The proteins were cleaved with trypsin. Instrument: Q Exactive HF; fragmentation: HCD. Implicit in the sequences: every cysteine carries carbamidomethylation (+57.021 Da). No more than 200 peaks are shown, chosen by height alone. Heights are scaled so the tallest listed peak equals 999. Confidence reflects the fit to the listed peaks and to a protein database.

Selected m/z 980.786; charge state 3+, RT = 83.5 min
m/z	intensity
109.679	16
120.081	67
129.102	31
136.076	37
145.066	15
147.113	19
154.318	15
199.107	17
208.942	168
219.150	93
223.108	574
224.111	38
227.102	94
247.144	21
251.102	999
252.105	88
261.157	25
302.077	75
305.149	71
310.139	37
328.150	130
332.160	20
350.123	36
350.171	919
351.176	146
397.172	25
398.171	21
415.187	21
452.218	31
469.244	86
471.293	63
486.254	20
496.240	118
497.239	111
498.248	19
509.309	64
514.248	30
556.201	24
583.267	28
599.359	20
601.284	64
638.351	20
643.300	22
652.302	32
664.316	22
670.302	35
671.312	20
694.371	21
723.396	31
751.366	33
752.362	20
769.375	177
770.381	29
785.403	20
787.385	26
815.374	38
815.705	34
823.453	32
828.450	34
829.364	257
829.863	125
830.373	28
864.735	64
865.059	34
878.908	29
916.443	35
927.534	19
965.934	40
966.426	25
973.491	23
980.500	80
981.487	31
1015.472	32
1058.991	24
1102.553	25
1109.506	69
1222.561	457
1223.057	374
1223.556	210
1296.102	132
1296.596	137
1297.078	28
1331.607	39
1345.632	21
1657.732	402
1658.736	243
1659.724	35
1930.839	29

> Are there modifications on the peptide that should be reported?
No reportable modification.

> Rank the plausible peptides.
* SYVFPETSVSSVPNDNDETSFESFKK	99%

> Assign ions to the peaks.
imm. F = 120.081, y1-H2O = 129.102, imm. Y = 136.076, y1 = 147.113, int PE-CO = 199.107, int VF-CO = 219.150, a2 = 223.108, a2 isotope = 224.111, int PE = 227.102, int VF = 247.144, b2 = 251.102, b2 isotope = 252.105, int PET-H2O = 310.139, int PET = 328.150, b3-H2O = 332.160, b3 = 350.171, b3 isotope = 351.176, y4 = 509.309, int PETSV = 514.248, int PNDND = 556.201, int PETSVS = 601.284, y5 = 638.351, y14++ = 829.364, y14++ isotope = 829.863, y15++ = 878.908, y17++ = 965.934, y8 = 973.491, y18++ = 1015.472, y19++ = 1058.991, y9 = 1102.553, y20++ = 1109.506, y22++ = 1222.561, y22++ isotope = 1223.057, y22++ 2nd isotope = 1223.556, y23++ = 1296.102, y23++ isotope = 1296.596, y11 = 1331.607, y24++ = 1345.632, y14 = 1657.732, y14 isotope = 1658.736, y17 = 1930.839

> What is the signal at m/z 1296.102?
The signal at m/z 1296.102 corresponds to y23++, namely the last 23 residues (FPETSVSSVPNDNDETSFESFKK), charge 2+.

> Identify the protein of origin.
CamS family sex pheromone protein (BSQ49_01905, A0A3S6QN81, Liquorilactobacillus hordei), residues 267 to 292.